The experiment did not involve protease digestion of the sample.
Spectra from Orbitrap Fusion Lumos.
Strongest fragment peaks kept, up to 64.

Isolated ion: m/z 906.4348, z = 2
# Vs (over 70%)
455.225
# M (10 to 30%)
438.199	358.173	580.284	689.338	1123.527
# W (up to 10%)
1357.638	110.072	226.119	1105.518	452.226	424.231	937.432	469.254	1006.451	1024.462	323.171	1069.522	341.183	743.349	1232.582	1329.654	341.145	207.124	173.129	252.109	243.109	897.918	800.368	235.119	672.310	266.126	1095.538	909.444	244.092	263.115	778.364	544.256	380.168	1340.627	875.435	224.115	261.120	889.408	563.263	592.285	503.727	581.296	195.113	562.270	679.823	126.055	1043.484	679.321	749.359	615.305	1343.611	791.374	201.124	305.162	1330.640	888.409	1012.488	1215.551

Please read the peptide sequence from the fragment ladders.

Precursor m/z 906.4348 at 2+ works out to 1810.855 Da neutral mass.

y ions in order from the C-terminus, measured from water plus a proton (19.018):
y2 261.120: +242.102 = tentatively N + Q, order unknown
y3 358.173: +97.053 = P
y4 455.225: +97.052 = P
y5 592.285: +137.060 = H
y6 689.338: +97.053 = P
y 875.435: +186.097 = tentatively W, or S + V, order unknown
y 1012.488: +137.053 = H
y 1069.522: +57.034 = G
y 1232.582: +163.060 = Y
From the last y ion to the intact peptide (MH+): 579.28 = residues not identified by this step

b series from the N-terminal end, starting value H+ (1.007):
b2 201.124: +200.117 = tentatively L/I + S, or T + V, order unknown
b4 452.226: +251.102 = tentatively H + N, order unknown
b5 580.284: +128.058 = Q
b6 743.349: +163.065 = Y
b7 800.368: +57.019 = G
b8 937.432: +137.064 = H
b9 1024.462: +87.030 = S
b10 1123.527: +99.065 = V
b12 1357.638: +234.111 = tentatively A + Y, or F + S, or H + P, order unknown

Partial sequence: {200.117}{251.102}QYGHSVPHPP{242.102}.

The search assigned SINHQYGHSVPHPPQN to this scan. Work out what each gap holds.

Gap 200.117 -> SI (200.116)
Gap 251.102 -> NH (251.102)
Gap 242.102 -> QN (242.102)
Calculated mass 1810.850 Da; observed 1810.855 Da.

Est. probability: 0.99
Interpreted peaks: imm(H) = 110.072 | a2 = 173.129 | internal PP = 195.113 | b2 = 201.124 | internal PH-CO = 207.124 | internal NH-CO = 224.115 | internal PQ = 226.119 | internal PH = 235.119 | y2-H2O = 243.109 | y2-NH3 = 244.092 | internal NH = 252.109 | y2 = 261.120 | internal HQ = 266.126 | internal PPQ = 323.171 | y3-NH3 = 341.145 | y3 = 358.173 | internal NHQ = 380.168 | a4 = 424.231 | y4-NH3 = 438.199 | b4 = 452.226 | y4 = 455.225 | b9-H2O 2+ = 503.727 | b10 2+ = 562.270 | b5-NH3 = 563.263 | b5 = 580.284 | y5 = 592.285 | y6-NH3 = 672.310 | b12 2+ = 679.321 | b12 2+ 13C = 679.823 | y6 = 689.338 | b6 = 743.349 | y13 2+ = 749.359 | b7 = 800.368 | y8 = 875.435 | parent-NH3 2+ = 897.918 | b8 = 937.432 | b9-H2O = 1006.451 | y9 = 1012.488 | b9 = 1024.462 | y10 = 1069.522 | a10 = 1095.538 | b10-H2O = 1105.518 | b10 = 1123.527 | y11-NH3 = 1215.551 | y11 = 1232.582 | a12 = 1329.654 | b12-NH3 = 1340.627 | y12-NH3 = 1343.611 | b12 = 1357.638